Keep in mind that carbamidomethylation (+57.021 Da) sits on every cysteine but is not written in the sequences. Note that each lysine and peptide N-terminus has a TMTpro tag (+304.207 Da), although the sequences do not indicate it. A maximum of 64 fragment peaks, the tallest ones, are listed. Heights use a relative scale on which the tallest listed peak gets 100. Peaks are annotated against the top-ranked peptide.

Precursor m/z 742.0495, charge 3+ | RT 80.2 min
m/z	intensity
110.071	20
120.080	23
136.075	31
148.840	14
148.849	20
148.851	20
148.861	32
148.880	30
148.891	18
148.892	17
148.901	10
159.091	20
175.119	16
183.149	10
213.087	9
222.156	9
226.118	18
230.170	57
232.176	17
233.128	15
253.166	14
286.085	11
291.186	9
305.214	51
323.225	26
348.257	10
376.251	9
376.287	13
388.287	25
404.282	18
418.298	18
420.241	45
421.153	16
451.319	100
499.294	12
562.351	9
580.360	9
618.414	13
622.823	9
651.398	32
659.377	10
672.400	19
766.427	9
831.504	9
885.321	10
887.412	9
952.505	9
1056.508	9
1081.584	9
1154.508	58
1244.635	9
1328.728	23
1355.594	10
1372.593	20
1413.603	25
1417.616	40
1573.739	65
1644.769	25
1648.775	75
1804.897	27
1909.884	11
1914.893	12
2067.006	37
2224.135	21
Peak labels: {"136.075": "imm Y", "159.091": "imm W", "305.214": "intact tag", "420.241": "b1", "421.153": "PYC internal", "451.319": "y1", "562.351": "y2-H2O", "580.360": "y2", "651.398": "y3", "672.400": "b3-NH3", "766.427": "y4", "885.321": "PYCYWD internal", "887.412": "b11++", "952.505": "y5", "1573.739": "b9", "1644.769": "b10", "1804.897": "y11", "2224.135": "prec"}
Possible peptides:
#1 DIRPYCYWDAEK: 99%
Explained intensity: 36% | Bond coverage: 6 of 11 | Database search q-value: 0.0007 | Neutral mass: 2223.127 Da | Order not shown by the fragments: I2-Y7

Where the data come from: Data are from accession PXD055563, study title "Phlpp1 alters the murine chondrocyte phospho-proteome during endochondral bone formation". The sample was obtained from Mus musculus. The sample: material: chondrocytes; extract: total protein (unenriched); fraction: 05. Proteins were subjected to digestion with trypsin. For these measurements the instrument was Orbitrap Fusion Lumos.